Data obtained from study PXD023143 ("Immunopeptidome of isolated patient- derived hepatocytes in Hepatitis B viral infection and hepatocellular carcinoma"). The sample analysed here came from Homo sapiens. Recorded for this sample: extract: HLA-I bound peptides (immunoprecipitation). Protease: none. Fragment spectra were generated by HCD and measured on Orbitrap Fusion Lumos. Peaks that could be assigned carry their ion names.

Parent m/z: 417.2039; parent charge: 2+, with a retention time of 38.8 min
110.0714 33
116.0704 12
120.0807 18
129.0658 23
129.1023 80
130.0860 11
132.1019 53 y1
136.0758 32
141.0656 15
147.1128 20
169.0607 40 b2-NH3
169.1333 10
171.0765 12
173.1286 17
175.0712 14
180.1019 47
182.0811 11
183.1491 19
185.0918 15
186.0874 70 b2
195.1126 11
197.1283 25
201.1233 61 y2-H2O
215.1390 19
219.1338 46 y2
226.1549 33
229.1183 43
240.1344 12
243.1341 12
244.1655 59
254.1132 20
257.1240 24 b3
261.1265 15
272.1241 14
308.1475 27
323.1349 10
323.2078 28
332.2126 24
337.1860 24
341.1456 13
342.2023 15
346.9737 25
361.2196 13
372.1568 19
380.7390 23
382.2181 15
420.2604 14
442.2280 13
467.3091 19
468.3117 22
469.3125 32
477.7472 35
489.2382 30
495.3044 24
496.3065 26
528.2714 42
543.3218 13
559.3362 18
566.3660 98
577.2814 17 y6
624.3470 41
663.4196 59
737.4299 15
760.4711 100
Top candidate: GQAPSSSSL (good)
Chemical formula: C33H56N10O15
Precursor mass error: +0.7 ppm
Bonds covered: 4 of 8
Source protein: E3 ubiquitin-protein ligase UBR4 (UBR4, Q5T4S7)
Residues: 2845-2853
Likely also present: VEIM[Oxidation]PPPPKPK [z=3] - y1 (147.11); b2 (229.12); y2 (244.17); b3 (342.20); y4 (469.31); b4 (489.24); y5 (566.37); y6 (663.42); y7 (760.47)